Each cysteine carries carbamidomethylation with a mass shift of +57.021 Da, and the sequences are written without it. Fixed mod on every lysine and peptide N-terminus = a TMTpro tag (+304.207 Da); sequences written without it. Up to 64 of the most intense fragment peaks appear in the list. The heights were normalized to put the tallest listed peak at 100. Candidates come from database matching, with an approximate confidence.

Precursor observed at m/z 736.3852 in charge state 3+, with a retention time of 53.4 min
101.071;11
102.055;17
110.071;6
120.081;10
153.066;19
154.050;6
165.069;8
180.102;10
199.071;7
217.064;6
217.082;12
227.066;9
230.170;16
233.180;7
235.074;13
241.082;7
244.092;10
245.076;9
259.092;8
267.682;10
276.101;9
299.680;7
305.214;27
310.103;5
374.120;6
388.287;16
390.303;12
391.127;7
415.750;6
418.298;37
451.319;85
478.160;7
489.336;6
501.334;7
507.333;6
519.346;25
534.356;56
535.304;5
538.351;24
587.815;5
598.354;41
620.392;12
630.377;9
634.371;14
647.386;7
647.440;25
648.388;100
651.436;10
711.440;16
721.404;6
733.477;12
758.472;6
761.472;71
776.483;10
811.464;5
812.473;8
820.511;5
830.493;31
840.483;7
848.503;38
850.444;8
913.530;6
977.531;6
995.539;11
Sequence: LTELSM[Oxidation]QDEELM[Oxidation]K, almost certain
Elemental formula: C81[13C]14H161N17[15N]4O33S2
Matched intensity: 77%
From protein: Mitochondrial import inner membrane translocase subunit Tim10 (TIMM10, P62072)
Precursor neutral mass: 2206.134 Da
Order not shown by the fragments: Q7-E9
Matched peaks: 451.319 = y1, 598.354 = y2, 299.680 = y2²⁺, 711.440 = y3, 840.483 = y4, 418.298 = b1, 519.346 = b2, 648.388 = b3, 761.472 = b4, 848.503 = b5, 995.539 = b6, 534.356 = y2-CH4SO, 267.682 = y2-CH4SO²⁺, 647.440 = y3-CH4SO, 776.483 = y4-CH4SO, 501.334 = b2-H2O, 630.377 = b3-H2O, 830.493 = b5-H2O, 977.531 = b6-H2O, 390.303 = a1, 620.392 = a3, 733.477 = a4, 820.511 = a5, 217.064 = internal SM[Oxidation]-H2O, 217.082 = internal DE-CO, 227.066 = internal DE-H2O, 235.074 = internal SM[Oxidation], 241.082 = internal EE-H2O, 244.092 = internal QD, 245.076 = internal DE, 259.092 = internal EE, 276.101 = internal M[Oxidation]Q, 374.120 = internal DEE, 391.127 = internal M[Oxidation]QD, 478.160 = internal SM[Oxidation]QD, 101.071 = imm Q, 102.055 = imm E, 305.214 = whole tag

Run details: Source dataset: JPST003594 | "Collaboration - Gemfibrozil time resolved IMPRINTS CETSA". The sample was taken from Homo sapiens. Conditions of this sample: strain: PC3; fraction: 7. The protease used was trypsin. Peptides were fragmented with HCD and the spectra were recorded on Q Exactive.